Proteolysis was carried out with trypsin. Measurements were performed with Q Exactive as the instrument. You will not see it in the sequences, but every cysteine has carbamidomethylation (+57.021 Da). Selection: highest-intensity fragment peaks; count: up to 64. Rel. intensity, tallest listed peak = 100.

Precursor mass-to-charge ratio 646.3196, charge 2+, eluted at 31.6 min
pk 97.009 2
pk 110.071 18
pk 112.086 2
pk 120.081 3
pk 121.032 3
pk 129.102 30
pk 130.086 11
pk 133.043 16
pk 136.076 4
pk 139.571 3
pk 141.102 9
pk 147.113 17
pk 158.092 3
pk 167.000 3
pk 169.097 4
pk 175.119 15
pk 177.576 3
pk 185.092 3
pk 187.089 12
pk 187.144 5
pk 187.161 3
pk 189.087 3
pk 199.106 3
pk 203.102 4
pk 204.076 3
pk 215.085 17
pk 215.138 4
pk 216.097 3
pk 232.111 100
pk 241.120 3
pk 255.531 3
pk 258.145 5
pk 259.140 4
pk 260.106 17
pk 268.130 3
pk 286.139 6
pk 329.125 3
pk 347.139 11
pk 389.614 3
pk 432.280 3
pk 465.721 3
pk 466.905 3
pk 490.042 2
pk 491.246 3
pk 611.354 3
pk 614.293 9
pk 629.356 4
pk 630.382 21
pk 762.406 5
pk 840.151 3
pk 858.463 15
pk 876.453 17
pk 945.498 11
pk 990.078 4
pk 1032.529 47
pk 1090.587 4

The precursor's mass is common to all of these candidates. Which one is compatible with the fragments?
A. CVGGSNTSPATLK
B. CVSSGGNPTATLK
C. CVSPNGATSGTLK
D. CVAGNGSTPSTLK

Answer: B
Matching the b and y ions to the spectrum gives 4 for A, 8 for B, 5 for C and 3 for D.

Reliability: 0.99
Peak assignments:
232.111	a2
1032.529	y11
129.102	y1-H2O
630.382	y6
147.113	y1
260.106	b2
133.043	a1
858.463	y9
130.086	y1-NH3
347.139	b3
945.498	y10
187.144	internal-TL-CO
215.138	internal-TL
329.125	b3-H2O
432.280	y4
199.106	internal-PT